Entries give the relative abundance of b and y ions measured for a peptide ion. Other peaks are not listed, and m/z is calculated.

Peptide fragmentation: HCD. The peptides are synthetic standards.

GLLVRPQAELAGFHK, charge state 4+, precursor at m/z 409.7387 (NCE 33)
147.113 [57] "y1",
171.113 [37] "b2",
187.104 [2] "y5+++",
244.634 [3] "y4++",
270.187 [5] "b5++",
280.153 [15] "y5++",
284.172 [58] "y2",
336.695 [4] "y6++",
431.240 [9] "y3",
488.262 [63] "y4",
559.299 [100] "y5",
627.341 [28] "y11++",
672.383 [49] "y6",
676.875 [32] "y12++",
801.425 [15] "y7",
872.462 [11] "y8"

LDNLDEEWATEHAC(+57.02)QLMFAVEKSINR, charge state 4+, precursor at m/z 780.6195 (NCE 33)
175.119 [20] "y1",
229.118 [80] "b2",
289.162 [9] "y2",
309.190 [11] "y5++",
343.161 [100] "b3",
373.711 [5] "y6++",
402.246 [10] "y3",
423.246 [16] "y7++",
456.245 [7] "b4",
458.764 [16] "y8++",
489.278 [57] "y4",
532.298 [19] "y9++",
571.272 [5] "b5",
597.819 [10] "y10++",
601.971 [8] "y15+++",
617.373 [59] "y5",
644.985 [1] "y16+++",
654.361 [5] "y11++",
678.668 [7] "y17+++",
702.347 [10] "y18+++",
718.390 [3] "y12++",
746.416 [73] "y6",
764.374 [15] "y19+++",
798.405 [3] "y13++",
807.388 [7] "y20+++",
833.924 [14] "y14++",
845.484 [52] "y7",
850.402 [8] "y21+++",
877.733 [3] "b22+++",
888.744 [10] "y22+++",
902.453 [29] "y15++",
906.878 [3] "b15++",
916.521 [60] "y8",
926.439 [3] "y23+++",
963.420 [1] "b16++",
964.453 [2] "y24+++",
966.975 [9] "y16++",
1017.498 [21] "y17++",
1053.017 [21] "y18++",
1063.589 [58] "y9",
1146.057 [12] "y19++",
1194.630 [27] "y10",
1210.578 [6] "y20++",
1275.099 [4] "y21++",
1307.714 [10] "y11",
1332.613 [5] "y22++",
1389.155 [2] "y23++",
1435.773 [4] "y12",
1595.803 [6] "y13",
1666.840 [5] "y14"

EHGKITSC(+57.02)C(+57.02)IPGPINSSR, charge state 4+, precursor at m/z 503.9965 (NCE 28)
175.119 [4] "y1",
232.117 [1] "y4++",
262.151 [3] "y2",
267.109 [6] "b2",
324.130 [1] "b3",
337.185 [31] "y6++",
349.183 [14] "y3",
365.696 [1] "y7++",
396.183 [1] "b10+++",
414.222 [20] "y8++",
428.534 [1] "b11+++",
447.541 [1] "b12+++",
457.213 [5] "b8++",
463.226 [100] "y4",
537.229 [26] "b9++",
565.309 [3] "b5",
576.310 [26] "y5",
593.771 [35] "b10++",
642.297 [2] "b11++",
666.357 [1] "b6",
670.808 [44] "b12++",
673.363 [20] "y6",
730.384 [18] "y7",
827.437 [22] "y8",
1073.450 [2] "b9",
1186.534 [3] "b10"